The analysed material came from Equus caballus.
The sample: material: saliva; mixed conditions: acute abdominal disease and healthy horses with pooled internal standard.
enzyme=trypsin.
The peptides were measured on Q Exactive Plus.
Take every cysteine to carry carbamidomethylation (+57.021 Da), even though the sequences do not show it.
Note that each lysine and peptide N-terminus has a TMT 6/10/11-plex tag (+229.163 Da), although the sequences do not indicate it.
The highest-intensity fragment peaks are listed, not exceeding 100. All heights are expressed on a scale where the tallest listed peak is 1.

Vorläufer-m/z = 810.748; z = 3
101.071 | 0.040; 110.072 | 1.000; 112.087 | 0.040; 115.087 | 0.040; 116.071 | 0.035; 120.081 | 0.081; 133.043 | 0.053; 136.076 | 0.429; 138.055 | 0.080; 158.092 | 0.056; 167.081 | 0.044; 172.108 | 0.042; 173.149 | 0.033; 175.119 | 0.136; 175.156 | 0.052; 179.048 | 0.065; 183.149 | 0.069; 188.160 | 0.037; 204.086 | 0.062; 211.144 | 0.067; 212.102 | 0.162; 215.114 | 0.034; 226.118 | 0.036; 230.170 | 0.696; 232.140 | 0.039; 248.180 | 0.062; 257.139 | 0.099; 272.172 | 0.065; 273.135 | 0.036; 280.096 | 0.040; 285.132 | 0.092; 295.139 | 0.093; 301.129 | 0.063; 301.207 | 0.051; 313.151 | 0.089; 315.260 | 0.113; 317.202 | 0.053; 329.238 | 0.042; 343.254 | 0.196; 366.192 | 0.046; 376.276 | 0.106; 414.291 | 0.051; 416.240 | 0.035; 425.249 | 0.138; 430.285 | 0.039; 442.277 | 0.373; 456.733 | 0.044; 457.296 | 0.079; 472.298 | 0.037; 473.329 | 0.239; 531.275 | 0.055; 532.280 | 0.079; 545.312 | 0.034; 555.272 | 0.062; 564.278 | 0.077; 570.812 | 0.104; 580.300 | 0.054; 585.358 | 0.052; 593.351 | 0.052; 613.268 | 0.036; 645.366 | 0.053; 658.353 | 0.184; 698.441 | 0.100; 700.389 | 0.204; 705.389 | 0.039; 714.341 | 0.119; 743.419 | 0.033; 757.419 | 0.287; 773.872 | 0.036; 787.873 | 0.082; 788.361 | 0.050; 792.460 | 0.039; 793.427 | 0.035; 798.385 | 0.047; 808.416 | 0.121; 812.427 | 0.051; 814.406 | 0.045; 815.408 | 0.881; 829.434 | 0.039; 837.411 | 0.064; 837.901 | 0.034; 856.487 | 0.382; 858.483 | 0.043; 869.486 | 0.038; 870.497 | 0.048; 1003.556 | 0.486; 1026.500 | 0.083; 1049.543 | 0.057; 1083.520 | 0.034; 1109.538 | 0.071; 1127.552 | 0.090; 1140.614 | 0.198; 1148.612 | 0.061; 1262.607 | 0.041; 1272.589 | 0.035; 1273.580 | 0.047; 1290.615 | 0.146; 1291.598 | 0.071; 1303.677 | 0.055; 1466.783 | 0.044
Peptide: LNQDDPNTYHFVVSEPLGR [99%]
Mods: only the fixed ones
Chemical formula: C105[13C]4H165N28[15N]O34
Matched intensity: 73%
Backbone bonds with an ion: 15 of 18
From protein: Deoxyribonuclease-1 (DNASE1, Q4AEE3)
Species: Equus caballus
Order not fixed by the main ion series: P6-N7, S14-E15, P16-L17
Assignments:
m/z 101.071: Q immonium
m/z 110.072: H immonium
m/z 112.087: R-17 immonium
m/z 120.081: F immonium
m/z 136.076: Y immonium
m/z 158.092: y1-17
m/z 175.119: y1
m/z 183.149: int. PL-28
m/z 211.144: int. PL
m/z 212.102: int. PN
m/z 215.114: y2-17
m/z 230.170: whole tag
m/z 232.140: y2
m/z 257.139: int. HF-28
m/z 273.135: int. YH-28
m/z 285.132: int. HF
m/z 295.139: int. PNT-18
m/z 301.129: int. YH
m/z 313.151: int. PNT
m/z 315.260: a1
m/z 343.254: b1
m/z 425.249: y4-17
m/z 442.277: y4
m/z 457.296: b2
m/z 570.812: y10(2+)
m/z 585.358: b3
m/z 613.268: int. PNTYH
m/z 658.353: y6
m/z 700.389: b4
m/z 714.341: b10(2+)
m/z 757.419: y7
m/z 787.873: b11(2+)
m/z 798.385: b5-17
m/z 808.416: y14(2+)
m/z 815.408: b5
m/z 837.411: b12(2+)
m/z 856.487: y8
m/z 1003.556: y9
m/z 1026.500: b7
m/z 1109.538: b8-18
m/z 1127.552: b8
m/z 1140.614: y10
m/z 1273.580: b9-17
m/z 1290.615: b9
m/z 1303.677: y11